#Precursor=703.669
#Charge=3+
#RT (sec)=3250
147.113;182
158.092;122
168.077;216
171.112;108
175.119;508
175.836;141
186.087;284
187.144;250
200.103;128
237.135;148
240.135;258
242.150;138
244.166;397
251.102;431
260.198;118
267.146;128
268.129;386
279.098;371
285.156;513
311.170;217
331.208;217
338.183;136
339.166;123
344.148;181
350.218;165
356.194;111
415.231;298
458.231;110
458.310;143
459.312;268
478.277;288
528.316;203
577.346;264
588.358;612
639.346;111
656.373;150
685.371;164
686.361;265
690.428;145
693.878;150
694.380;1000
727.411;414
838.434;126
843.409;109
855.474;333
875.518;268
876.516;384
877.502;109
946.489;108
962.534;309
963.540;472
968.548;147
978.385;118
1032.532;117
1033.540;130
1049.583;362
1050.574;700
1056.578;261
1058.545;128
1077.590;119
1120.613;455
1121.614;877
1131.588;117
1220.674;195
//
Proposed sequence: DYVQDNNEYLQAQIGNPK
Conf.: very strong, 99%
Runners-up: -
Chemical formula: C91H137N25O33; Calculated mass: 2107.9811 Da; Share of listed intensity explained: 20%; Bond coverage: 10 of 17; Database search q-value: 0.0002; Measured neutral mass: 2107.985 Da; Order taken from the database: D1-Y2, V3-E8, G15-N16
Peak identities:
  147.113 y1
  244.166 y2
  415.231 y4
  528.316 y5
  656.373 y6
  727.411 y7
  855.474 y8
  968.548 y9
  279.098 b2
  978.385 b8
  639.346 y6-NH3
  838.434 y8-NH3
  251.102 a2
Probable co-eluting peptide: QGVASSGQIVFGVR (2+), giving y1 175.119, b2 186.087, b3 285.156, y3 331.208, b4 356.194, y4 478.277, y5 577.346, y6 690.428, y8 875.518, y10 1049.583, y11 1120.613, b12 1131.588

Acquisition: Biological source: Maribacter sp. MAR_2009_72. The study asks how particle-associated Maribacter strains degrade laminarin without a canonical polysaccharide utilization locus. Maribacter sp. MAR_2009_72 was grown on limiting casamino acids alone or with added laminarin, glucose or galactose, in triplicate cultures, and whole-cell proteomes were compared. Recorded for this sample: strain: MAR_2009_72 (DSM 29384); material: cells; medium: HaHa_100V with 0.3 g/L casamino acids; treatment: galactose; dose: 2 g/L; time: harvest at OD600 0.25. Digested with trypsin. Fragment spectra were generated by HCD and measured on Q Exactive HF.